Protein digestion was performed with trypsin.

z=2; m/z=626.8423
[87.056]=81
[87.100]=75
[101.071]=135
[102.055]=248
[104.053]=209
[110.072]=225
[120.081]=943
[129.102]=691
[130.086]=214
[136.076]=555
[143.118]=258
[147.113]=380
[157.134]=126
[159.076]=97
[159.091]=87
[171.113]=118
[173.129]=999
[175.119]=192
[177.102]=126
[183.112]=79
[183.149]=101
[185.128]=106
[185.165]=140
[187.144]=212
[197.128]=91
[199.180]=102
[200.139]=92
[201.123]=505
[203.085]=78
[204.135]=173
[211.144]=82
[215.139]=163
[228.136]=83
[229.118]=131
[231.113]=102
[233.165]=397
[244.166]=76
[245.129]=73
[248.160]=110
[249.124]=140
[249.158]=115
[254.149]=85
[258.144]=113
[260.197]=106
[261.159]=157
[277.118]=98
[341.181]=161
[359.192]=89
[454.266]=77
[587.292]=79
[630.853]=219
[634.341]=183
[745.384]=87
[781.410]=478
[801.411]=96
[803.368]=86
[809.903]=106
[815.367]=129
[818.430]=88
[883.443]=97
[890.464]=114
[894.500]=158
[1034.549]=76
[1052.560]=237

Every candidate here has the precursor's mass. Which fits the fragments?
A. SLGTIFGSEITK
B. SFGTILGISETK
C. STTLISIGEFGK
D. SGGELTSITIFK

SLGTIFGSEITK, listed as A. Matched b and y fragment ions: 9 for A, 3 for B, 2 for C and 2 for D.

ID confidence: very high
Peak identities: immonium E at 102.055; immonium F at 120.081; y1-H2O at 129.102; y1-NH3 at 130.086; int LG-CO at 143.118; y1 at 147.113; int GT at 159.076; int LG at 171.113; a2 at 173.129; b2-H2O at 183.112; int TI-CO at 187.144; int TI-H2O at 197.128; b2 at 201.123; int TI at 215.139; int IF-CO at 233.165; y2 at 248.160; b3 at 258.144; int IF at 261.159; b4-H2O at 341.181; b4 at 359.192; b5-H2O at 454.266; y6 at 634.341; b8-H2O at 745.384; y7 at 781.410; y8 at 894.500; y10-H2O at 1034.549; y10 at 1052.560